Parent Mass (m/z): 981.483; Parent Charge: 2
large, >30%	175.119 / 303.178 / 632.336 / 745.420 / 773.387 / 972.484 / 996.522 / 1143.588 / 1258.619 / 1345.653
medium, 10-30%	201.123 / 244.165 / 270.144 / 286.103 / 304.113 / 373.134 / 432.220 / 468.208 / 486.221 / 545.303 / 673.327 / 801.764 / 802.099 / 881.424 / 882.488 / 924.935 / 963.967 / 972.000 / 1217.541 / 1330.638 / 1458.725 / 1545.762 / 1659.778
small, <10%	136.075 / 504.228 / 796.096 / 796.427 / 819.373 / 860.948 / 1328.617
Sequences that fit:
#1 ISSESISDFNHLSLEQR, probability 0.99
Modified residues: none
Formula: C83H132N24O31
From protein: Proteasome-associated protein ECM29 homolog (CG8858, Q9V677)
Organism: Drosophila melanogaster
Matched peaks: 175.119 -> y1, 201.123 -> b2, 270.144 -> b3-H2O, 286.103 -> internal SSE-H2O, 303.178 -> y2, 304.113 -> internal SSE, 432.220 -> y3, 486.221 -> b5-H2O, 504.228 -> b5, 545.303 -> y4, 632.336 -> y5, 673.327 -> y11²⁺, 745.420 -> y6, 773.387 -> y13²⁺, 819.373 -> b8, 881.424 -> y15²⁺, 882.488 -> y7, 924.935 -> y16²⁺, 972.484 -> p-H2O²⁺, 996.522 -> y8, 1143.588 -> y9, 1217.541 -> b11, 1258.619 -> y10, 1328.617 -> y11-NH3, 1330.638 -> b12, 1345.653 -> y11, 1458.725 -> y12, 1545.762 -> y13, 1659.778 -> b15

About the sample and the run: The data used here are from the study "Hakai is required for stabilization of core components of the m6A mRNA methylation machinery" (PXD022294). The specimen is from Drosophila melanogaster. Recorded for this sample: strain: S2R+; material: cells; genotype: control knockdown (lacZ dsRNA). The protease here was trypsin. Fragmentation by HCD; spectra measured on Q Exactive Plus.